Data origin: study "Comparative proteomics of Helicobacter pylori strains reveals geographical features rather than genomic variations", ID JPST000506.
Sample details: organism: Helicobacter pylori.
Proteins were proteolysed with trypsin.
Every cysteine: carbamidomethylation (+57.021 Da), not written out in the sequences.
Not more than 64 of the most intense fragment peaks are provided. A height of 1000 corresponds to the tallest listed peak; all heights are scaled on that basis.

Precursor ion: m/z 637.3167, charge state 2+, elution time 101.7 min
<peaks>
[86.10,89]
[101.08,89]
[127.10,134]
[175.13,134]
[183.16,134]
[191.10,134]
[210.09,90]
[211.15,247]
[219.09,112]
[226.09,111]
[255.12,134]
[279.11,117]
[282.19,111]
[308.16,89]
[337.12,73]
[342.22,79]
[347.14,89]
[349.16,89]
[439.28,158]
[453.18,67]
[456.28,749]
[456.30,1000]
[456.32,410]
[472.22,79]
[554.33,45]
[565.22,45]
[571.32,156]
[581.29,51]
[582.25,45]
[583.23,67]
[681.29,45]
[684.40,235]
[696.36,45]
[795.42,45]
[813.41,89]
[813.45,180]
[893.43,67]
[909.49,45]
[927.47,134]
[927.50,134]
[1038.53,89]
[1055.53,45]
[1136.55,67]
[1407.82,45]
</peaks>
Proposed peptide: M(ox)AQNELDPLAR
How sure: 99%
Error: +4.4 ppm
Matched intensity: 35%
Cleavages seen: 6 of 10
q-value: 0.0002
Protein match: Transcription termination/antitermination protein NusA (nusA, P55977)
Organism: Helicobacter pylori
Observed mass: 1272.619 Da
Peaks accounted for: b(3) (347.14), y(4)-NH3 (439.28), y(4) (456.30), y(5) (571.32), y(6) (684.40), y(7)-H2O (795.42), y(7) (813.45), y(8)-H2O (909.49), y(8) (927.50), y(9)-NH3 (1038.53), y(9) (1055.53)